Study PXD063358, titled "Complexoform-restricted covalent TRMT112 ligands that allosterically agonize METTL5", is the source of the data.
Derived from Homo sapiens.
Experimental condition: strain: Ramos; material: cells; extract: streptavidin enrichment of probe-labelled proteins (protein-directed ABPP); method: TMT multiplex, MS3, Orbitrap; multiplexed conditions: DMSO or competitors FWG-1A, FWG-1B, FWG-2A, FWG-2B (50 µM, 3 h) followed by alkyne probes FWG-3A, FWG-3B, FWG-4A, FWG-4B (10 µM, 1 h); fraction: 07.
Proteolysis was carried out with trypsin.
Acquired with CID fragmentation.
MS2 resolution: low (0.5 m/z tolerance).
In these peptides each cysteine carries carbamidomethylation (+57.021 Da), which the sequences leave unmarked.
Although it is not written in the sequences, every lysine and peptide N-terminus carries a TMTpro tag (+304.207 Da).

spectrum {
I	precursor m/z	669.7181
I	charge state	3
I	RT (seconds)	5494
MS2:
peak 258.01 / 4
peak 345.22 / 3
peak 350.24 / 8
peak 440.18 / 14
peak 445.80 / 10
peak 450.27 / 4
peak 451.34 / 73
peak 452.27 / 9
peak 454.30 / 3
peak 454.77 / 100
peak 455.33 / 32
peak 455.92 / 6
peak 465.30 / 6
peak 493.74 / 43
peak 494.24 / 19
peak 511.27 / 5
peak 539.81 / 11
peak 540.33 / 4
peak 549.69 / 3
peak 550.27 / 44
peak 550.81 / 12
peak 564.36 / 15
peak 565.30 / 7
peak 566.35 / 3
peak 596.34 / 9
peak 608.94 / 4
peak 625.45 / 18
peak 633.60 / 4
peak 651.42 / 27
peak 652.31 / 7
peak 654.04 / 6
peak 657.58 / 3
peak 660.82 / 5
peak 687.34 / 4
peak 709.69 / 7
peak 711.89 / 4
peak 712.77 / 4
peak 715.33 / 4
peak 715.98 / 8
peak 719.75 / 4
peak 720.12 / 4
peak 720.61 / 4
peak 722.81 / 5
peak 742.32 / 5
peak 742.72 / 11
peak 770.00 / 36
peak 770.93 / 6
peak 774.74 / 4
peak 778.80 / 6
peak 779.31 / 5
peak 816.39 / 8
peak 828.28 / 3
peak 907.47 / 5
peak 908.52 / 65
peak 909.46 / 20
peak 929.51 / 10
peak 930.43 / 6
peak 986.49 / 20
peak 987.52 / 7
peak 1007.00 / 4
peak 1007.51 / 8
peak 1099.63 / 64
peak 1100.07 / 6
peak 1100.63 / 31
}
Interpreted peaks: y1 +K at 451.34; y2 +I at 564.36; y3 +S at 651.42; y5 +PC at 908.52; y5^2 at 454.77; y6^2 +L at 511.27; y7^2 +G at 539.81; y8^2 +I at 596.34; y9^2 +E at 660.82; b4 at 687.34; b5 +E at 816.39; b6 +I at 929.51; b6^2 at 465.30; b7 +G at 986.49; b7^2 at 493.74; b8 +L at 1099.63; b8^2 at 550.27; b12-H2O^2 at 770.00; y1 13C at 452.27; y2 13C at 565.30; y3 13C at 652.31; y5 13C at 909.46; b6 13C at 930.43; b7 13C at 987.52
Match: EGPVEIGLPCSIK
Chance of being right: 99%
Other possibilities: none close
Theoretical neutral mass: 2006.1367 Da; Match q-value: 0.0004